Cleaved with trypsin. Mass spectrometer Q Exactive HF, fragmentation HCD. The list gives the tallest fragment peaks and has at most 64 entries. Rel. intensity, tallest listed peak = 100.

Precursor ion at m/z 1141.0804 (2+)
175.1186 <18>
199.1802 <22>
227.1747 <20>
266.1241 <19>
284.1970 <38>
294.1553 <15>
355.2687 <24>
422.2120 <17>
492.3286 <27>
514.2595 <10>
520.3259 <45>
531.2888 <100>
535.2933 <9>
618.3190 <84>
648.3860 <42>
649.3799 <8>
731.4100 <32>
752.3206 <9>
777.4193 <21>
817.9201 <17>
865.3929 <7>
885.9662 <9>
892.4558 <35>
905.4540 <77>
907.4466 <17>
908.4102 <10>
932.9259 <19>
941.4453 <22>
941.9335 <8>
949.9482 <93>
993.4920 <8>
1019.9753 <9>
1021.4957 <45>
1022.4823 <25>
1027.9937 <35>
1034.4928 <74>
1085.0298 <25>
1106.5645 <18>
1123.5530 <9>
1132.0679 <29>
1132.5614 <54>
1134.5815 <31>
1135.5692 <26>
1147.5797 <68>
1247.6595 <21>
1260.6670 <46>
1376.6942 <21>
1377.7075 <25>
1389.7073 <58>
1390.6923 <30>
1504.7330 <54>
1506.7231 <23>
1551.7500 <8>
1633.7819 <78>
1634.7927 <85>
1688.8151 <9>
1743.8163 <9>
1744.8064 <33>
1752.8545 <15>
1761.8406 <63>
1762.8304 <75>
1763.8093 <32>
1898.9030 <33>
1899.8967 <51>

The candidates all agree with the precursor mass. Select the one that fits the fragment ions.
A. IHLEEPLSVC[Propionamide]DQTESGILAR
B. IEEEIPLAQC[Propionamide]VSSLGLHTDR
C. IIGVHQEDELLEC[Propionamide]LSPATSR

Answer: C
Number of matched b and y ions: 1 for A, 1 for B and 25 for C.

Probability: 90%
Fragment assignments: 175.12 = y1; 199.18 = a2; 227.17 = b2; 266.12 = internal HQ; 284.20 = b3; 294.16 = internal GVH; 422.21 = internal GVHQ; 492.33 = a5; 514.26 = y5-NH3; 520.33 = b5; 531.29 = y5; 618.32 = y6; 648.39 = b6; 731.41 = y7; 777.42 = b7; 892.46 = b8; 905.45 = y8; 941.45 = y16-NH3++; 949.95 = y16++; 1021.50 = b9; 1027.99 = y18++; 1034.49 = y9; 1132.07 = prec-H2O++; 1132.56 = prec-NH3++; 1134.58 = b10; 1147.58 = y10; 1247.66 = b11; 1260.67 = y11; 1376.69 = b12; 1377.71 = b12 13C; 1389.71 = y12; 1504.73 = y13; 1633.78 = y14; 1634.79 = y14 13C; 1743.82 = y15-H2O; 1744.81 = y15-NH3; 1761.84 = y15; 1762.83 = y15 13C; 1898.90 = y16; 1899.90 = y16 13C